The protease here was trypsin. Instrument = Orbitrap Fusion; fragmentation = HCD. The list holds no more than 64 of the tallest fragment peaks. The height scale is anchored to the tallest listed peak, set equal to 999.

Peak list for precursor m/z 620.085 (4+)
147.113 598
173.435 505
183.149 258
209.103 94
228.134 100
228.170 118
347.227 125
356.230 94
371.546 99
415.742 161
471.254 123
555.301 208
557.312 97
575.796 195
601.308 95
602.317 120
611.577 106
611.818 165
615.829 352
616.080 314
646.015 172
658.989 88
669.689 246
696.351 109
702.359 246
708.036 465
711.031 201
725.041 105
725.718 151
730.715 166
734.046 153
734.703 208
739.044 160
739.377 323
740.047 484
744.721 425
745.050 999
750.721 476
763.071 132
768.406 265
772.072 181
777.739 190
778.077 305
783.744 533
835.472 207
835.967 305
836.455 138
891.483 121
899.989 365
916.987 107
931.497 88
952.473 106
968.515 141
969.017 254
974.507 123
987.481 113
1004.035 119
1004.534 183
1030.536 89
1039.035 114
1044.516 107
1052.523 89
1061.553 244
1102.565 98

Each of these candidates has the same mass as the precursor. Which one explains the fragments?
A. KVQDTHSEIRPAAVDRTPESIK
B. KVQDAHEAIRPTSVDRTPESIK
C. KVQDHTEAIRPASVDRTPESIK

KVQDAHEAIRPTSVDRTPESIK, listed as B.

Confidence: firm
Fragment annotation:
- 147.113: y1
- 209.103: int AH
- 228.134: int VQ
- 228.170: b2
- 347.227: y3
- 356.230: b3
- 415.742: y7++
- 471.254: b4
- 557.312: y15+++
- 615.829: parent-NH3++++
- 616.080: parent-NH3++++ M+1
- 646.015: y17+++
- 669.689: y18+++
- 708.036: y19+++
- 711.031: b19+++
- 740.047: b20+++
- 750.721: y20+++
- 777.739: b21+++
- 778.077: b21+++ M+1
- 783.744: y21+++
- 835.472: y15++
- 835.967: y15++ M+1
- 891.483: y16-NH3++
- 899.989: y16++
- 968.515: y17++
- 969.017: y17++ M+1
- 974.507: b9-H2O
- 1004.035: y18++
- 1004.534: y18++ M+1
- 1061.553: y19++